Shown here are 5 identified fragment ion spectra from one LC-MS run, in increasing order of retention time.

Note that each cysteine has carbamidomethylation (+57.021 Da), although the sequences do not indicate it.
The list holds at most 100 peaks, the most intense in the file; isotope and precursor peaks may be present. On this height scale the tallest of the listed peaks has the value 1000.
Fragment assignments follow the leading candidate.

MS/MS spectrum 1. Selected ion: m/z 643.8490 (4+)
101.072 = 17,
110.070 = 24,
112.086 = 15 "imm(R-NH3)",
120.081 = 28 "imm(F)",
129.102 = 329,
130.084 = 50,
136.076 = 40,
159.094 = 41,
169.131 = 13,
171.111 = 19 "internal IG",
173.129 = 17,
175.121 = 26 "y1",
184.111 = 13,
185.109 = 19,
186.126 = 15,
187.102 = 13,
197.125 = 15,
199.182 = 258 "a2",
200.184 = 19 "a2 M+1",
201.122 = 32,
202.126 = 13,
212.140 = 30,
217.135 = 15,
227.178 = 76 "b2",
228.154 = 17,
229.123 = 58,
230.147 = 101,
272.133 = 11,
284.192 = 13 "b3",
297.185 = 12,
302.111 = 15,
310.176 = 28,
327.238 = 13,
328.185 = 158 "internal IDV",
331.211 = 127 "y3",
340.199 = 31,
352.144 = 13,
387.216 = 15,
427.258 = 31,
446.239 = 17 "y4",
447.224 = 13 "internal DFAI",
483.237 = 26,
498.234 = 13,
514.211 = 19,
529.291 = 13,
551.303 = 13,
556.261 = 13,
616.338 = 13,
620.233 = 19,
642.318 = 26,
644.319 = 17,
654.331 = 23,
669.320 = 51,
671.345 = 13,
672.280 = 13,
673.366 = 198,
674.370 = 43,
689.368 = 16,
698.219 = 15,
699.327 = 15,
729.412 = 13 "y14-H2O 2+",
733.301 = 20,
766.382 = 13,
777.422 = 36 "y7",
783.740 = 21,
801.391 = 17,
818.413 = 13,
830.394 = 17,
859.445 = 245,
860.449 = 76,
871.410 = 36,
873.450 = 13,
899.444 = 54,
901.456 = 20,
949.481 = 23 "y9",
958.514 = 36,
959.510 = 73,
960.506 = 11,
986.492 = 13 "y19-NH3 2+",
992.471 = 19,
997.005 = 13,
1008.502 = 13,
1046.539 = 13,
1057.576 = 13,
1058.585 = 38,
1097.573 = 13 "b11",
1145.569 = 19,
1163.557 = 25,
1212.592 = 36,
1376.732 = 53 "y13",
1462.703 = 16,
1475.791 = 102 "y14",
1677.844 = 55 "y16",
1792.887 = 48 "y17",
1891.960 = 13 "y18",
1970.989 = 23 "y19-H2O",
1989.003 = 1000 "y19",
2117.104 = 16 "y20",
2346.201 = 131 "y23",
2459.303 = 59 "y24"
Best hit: IIGATKPVDSDVGTIRGDFAIDVGR
Estimated probability: 99%
Formula: C112H186N32O37; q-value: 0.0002; Measured neutral mass: 2571.367 Da

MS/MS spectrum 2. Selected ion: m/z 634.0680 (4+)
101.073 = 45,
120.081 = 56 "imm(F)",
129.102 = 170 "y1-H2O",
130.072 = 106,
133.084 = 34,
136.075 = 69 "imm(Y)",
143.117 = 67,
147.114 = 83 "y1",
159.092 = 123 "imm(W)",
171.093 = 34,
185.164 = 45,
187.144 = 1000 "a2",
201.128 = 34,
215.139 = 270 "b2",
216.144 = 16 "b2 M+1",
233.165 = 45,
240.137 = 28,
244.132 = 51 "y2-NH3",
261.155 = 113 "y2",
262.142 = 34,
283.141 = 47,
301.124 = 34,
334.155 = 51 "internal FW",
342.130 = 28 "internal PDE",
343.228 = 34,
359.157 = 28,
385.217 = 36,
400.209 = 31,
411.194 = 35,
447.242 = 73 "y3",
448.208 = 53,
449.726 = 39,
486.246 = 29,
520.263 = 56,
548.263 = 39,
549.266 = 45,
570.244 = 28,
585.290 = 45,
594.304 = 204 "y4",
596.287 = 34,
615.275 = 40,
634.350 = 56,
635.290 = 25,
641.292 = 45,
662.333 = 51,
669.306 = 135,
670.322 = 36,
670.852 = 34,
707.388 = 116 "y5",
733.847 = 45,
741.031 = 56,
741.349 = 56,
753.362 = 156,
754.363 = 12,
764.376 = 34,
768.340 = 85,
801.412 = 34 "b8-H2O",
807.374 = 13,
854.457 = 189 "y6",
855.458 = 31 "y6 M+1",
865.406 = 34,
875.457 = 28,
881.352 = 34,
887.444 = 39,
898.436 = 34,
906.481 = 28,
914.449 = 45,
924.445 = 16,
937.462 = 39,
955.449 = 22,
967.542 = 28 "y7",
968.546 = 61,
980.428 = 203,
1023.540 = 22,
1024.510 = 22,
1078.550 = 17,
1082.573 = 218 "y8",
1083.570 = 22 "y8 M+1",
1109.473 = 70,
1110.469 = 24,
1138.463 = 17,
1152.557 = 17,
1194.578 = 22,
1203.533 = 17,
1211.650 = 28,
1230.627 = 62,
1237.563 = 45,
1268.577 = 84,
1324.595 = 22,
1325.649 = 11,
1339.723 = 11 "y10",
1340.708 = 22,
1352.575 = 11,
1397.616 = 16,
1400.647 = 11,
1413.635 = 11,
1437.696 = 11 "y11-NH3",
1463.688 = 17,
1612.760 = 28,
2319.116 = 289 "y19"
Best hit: TLVSSHHGYPDEKDLFIFWNK
Estimated probability: 99%
Formula: C119H169N29O33; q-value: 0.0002; Measured neutral mass: 2532.243 Da

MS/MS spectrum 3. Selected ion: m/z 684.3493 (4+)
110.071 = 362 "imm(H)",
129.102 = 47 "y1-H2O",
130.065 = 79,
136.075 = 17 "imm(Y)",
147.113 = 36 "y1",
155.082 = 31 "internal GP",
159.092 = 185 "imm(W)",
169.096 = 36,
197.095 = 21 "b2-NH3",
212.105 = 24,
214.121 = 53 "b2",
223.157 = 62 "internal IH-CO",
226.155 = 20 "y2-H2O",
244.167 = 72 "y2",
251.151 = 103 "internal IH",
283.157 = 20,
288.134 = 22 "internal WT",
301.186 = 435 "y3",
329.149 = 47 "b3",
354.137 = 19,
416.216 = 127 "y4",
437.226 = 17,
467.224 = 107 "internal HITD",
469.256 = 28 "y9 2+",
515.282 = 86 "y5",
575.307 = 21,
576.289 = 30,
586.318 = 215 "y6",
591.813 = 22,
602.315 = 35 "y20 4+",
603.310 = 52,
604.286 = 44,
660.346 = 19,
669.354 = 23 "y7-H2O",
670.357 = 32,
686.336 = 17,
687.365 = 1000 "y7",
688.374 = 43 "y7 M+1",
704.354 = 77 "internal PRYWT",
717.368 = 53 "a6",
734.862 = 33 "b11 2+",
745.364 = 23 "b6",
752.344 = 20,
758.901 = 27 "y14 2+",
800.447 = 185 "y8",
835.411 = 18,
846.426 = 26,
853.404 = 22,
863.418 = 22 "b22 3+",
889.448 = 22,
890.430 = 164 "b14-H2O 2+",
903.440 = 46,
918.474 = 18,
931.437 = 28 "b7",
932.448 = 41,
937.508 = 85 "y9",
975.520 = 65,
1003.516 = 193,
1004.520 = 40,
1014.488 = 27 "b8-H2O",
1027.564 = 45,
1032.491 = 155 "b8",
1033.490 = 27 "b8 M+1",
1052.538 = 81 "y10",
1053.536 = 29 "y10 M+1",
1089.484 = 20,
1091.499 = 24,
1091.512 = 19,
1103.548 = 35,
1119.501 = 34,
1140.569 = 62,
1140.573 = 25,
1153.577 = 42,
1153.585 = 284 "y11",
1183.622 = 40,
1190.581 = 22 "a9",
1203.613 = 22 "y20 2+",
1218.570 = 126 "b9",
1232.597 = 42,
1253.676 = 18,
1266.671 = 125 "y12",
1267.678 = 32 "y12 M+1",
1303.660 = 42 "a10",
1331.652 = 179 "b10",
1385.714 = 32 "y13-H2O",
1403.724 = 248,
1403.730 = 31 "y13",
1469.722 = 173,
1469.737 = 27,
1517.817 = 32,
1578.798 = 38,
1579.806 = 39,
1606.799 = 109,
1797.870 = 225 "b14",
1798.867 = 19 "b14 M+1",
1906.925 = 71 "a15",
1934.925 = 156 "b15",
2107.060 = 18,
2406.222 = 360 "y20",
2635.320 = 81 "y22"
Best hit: VNDPRYWTWIHITDHITAVDGPK
Estimated probability: 99%
Formula: C126H184N34O35; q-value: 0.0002; Measured neutral mass: 2733.368 Da

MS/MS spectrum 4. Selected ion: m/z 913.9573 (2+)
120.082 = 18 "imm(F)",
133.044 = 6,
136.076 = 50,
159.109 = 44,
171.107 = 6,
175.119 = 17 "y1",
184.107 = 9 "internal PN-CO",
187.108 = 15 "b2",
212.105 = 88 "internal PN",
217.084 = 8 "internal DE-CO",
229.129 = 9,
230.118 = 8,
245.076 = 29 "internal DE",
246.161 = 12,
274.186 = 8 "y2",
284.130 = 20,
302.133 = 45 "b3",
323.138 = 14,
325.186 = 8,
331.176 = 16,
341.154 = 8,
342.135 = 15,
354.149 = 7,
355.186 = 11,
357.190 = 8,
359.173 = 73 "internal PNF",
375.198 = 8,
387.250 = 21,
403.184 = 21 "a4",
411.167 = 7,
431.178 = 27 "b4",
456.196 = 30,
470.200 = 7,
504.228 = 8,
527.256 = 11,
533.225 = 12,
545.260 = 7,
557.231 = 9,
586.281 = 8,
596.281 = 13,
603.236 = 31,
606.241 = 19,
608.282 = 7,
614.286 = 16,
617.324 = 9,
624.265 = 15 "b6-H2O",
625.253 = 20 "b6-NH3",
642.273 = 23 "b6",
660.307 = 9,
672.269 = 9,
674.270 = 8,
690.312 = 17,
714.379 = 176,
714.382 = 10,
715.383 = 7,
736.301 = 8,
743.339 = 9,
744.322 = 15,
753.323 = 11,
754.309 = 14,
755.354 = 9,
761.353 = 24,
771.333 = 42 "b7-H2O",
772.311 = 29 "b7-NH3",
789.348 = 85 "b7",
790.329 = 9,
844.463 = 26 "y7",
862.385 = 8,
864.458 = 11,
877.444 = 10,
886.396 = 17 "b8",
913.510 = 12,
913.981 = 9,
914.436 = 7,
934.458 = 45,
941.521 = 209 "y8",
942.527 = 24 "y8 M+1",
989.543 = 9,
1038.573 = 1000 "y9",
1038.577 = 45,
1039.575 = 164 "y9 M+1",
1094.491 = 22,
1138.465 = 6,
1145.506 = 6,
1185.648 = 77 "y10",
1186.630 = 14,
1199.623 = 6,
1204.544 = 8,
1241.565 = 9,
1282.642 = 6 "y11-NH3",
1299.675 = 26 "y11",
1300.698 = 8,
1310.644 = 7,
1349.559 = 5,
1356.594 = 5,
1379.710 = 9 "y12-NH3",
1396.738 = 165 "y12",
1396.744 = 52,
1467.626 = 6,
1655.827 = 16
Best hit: SVDEPNFPPPSSWLVR
Estimated probability: 99%
Formula: C84H123N21O25; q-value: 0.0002; Measured neutral mass: 1825.900 Da

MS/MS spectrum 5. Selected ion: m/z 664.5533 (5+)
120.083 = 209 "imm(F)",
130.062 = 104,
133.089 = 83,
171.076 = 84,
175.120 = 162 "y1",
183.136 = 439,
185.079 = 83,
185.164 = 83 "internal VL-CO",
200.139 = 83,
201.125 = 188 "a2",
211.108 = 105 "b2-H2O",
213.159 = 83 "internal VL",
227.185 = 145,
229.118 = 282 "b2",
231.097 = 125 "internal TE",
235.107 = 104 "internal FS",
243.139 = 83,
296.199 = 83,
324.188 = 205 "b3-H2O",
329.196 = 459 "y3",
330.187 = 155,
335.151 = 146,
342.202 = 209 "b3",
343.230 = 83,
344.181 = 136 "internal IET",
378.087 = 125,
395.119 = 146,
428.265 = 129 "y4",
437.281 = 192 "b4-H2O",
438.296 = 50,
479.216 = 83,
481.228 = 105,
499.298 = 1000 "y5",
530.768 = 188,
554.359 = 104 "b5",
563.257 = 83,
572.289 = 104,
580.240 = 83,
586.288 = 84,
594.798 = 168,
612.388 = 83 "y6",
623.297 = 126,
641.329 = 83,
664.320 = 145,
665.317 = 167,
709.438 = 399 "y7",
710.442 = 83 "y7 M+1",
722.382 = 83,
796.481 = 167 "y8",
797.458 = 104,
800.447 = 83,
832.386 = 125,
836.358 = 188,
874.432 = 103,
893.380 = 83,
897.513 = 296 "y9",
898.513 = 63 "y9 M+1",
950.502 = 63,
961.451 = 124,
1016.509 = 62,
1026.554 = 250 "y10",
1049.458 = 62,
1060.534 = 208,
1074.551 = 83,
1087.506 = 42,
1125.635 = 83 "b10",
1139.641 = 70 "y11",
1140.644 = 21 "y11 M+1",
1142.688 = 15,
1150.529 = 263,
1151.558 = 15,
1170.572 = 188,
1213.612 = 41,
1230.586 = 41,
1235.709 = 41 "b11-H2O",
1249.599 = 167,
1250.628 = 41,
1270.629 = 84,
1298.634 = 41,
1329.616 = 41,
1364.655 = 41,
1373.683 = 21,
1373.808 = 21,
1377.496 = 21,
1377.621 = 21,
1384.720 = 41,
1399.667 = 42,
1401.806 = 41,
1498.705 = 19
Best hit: EVLLVSNIKEQFSTDFTEVIETSPLAVPGR
Estimated probability: 90%
Formula: C149H240N36O49; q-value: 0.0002; Measured neutral mass: 3317.730 Da

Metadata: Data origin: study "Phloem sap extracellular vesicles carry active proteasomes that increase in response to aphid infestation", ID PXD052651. The material is from Cucumis melo var. momordica. The study characterises the proteome of extracellular vesicles isolated from melon phloem sap and asks how it changes in response to aphid infestation. Vesicle samples from aphid-infested and non-infested plants were analysed; each run holds two pooled samples, with two runs per condition. Phloem sap EVs purified, processed by automated SP3 on carboxylate magnetic beads, trypsin digested; nanoLC C18 60 min gradient on TripleTOF 6600plus, data-dependent acquisition. Experimental condition: material: phloem sap extracellular vesicles. Digest: trypsin. Acquisition instrument: TripleTOF 5600.